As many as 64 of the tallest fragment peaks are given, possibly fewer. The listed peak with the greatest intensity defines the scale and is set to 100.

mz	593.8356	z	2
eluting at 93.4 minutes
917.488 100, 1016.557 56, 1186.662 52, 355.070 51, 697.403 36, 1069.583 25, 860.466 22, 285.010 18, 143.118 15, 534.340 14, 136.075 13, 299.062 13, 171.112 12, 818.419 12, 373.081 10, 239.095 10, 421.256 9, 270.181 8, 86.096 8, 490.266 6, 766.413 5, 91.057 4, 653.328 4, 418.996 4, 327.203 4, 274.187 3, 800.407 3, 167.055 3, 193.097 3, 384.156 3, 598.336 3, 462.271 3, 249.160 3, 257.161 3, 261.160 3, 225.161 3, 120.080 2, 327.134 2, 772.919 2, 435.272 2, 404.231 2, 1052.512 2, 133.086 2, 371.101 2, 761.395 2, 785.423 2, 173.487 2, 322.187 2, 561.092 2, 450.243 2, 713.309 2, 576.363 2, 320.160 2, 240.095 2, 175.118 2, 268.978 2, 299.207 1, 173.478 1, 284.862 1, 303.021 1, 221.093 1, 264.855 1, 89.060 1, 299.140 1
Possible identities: {"GLVGYYIFRV": "high"}
Mods: none
Chemical formula: C59H87N13O13
Bonds covered: 8 of 9
Organism: Homo sapiens
Ions assigned: 274.19 is y(2), 421.26 is y(3), 534.34 is y(4), 697.40 is y(5), 860.47 is y(6), 917.49 is y(7), 1016.56 is y(8), 171.11 is b(2), 270.18 is b(3), 327.20 is b(4), 490.27 is b(5), 653.33 is b(6), 766.41 is b(7), 1069.58 is b(9), 257.16 is y(2)-NH3, 404.23 is y(3)-NH3, 143.12 is a(2), 299.21 is a(4), 462.27 is a(5), 1186.66 is parent, 193.10 is internal-GY-CO, 221.09 is internal-GY, 261.16 is internal-IF, 299.14 is internal-YY-CO, 320.16 is internal-VGY, 327.13 is internal-YY, 384.16 is internal-GYY, 86.10 is imm(L/I), 120.08 is imm(F), 136.08 is imm(Y)

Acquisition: The sample derives from Homo sapiens. Experimental condition: run type: fraction series; strain: SK-N-MC expressing HLA-A*02:01; material: cells; health: Ewing sarcoma; treatment: untreated; extract: HLA class I peptides (bb7.2 immunoprecipitation); fraction: 3. The peptides were not produced by a protease digestion step. Data were collected on Orbitrap Fusion.